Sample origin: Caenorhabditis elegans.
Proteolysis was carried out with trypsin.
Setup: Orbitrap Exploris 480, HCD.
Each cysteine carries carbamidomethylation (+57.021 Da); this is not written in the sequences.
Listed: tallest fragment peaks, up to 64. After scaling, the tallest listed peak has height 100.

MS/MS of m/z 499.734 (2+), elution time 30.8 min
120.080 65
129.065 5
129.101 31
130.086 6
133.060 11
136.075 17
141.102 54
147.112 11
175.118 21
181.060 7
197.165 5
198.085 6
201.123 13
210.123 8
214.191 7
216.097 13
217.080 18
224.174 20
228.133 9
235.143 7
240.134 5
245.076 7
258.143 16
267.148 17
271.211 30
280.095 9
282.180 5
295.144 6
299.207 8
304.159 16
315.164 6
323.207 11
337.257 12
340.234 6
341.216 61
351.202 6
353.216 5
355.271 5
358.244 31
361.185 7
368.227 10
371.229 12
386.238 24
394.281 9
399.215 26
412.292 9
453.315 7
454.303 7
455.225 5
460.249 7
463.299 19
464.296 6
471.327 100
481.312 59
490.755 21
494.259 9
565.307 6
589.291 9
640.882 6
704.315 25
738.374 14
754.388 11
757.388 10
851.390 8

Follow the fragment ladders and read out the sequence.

The precursor appears at m/z 499.734 with charge 2+; its neutral mass is 997.453 Da.

For the y series, read from the C-terminus and start from water plus a proton (19.018):
y1 175.118: +156.100 = R
y2 304.159: +129.041 = E
y 589.291: +285.132 = possibly E + R, or V + W
y 704.315: +115.024 = D
y 851.390: +147.075 = F
Remaining mass between the last y ion and MH+: 147.07 = F

Partial sequence: FFD{285.132}ER.

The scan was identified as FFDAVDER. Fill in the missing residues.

- AVD: calculated 285.132, observed 285.132
Calculated mass 997.451 Da; observed 997.453 Da.

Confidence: very high, 99%
Labelled peaks:
ion	m/z
y1	175.12
y2	304.16
y5	589.29
y6	704.32
y7	851.39
b2	295.14
a2	267.15
imm(F)	120.08